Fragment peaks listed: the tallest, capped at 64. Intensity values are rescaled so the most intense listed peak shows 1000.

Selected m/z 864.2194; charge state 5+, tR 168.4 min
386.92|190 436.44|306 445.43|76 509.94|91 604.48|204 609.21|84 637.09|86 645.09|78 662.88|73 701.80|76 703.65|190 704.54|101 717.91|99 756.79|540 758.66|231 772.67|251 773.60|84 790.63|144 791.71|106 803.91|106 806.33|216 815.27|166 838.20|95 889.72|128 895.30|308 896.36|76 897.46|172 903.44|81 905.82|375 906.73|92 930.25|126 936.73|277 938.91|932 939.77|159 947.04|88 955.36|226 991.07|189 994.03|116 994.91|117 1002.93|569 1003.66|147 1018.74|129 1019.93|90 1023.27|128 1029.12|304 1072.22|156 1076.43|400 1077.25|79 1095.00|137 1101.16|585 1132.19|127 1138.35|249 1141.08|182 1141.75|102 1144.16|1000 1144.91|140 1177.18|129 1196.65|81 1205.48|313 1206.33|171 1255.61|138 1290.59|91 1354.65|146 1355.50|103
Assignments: y7 (903.44), y10++ +QEQ (645.09), y11++ +L (701.80), y12++ +N (758.66), y14++ +C[Carbamidomethyl]L (895.30), y15++ +S (938.91), y16++ +Q (1002.93), y17++ +F (1076.43), y17+++ (717.91), y19++ +EE (1205.48), y19+++ (803.91), y21++ +AV (1290.59), b3 +[TMTpro]-LGE (604.48), b5 +VS (790.63), b6 +V (889.72), b6++ (445.43), b7 +E (1018.74), b7 iso1 (1019.93)
Match: [TMTpro]-LGEVSVESENYVQAVEEFQSC[Carbamidomethyl]LNLQEQYLEAHDR 0.90
Mods: a TMTpro tag on the N-terminus and carbamidomethylation on C21; Chemical formula: C180[13C]7H287N47[15N]2O66S; Calculated monoisotopic mass: 4316.0504 Da; Mass error: +2.4 ppm; Matched intensity: 32%; Bonds covered: 14 of 33; Source protein: Nuclear autoantigenic sperm protein (NASP, P49321); Residues: 548-581; Protein's organism: Homo sapiens; Residues the ladder does not order: L1-E3, V4-S5, S8-Q13, A14-V15, C21-L22, Q25-Q27, Y28-R34

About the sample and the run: Taxonomy: Homo sapiens. Recorded for this sample: strain: Ramos; material: cells. Digested with trypsin. Fragmentation by CID. Expect fragment mass errors of up to 0.5 m/z.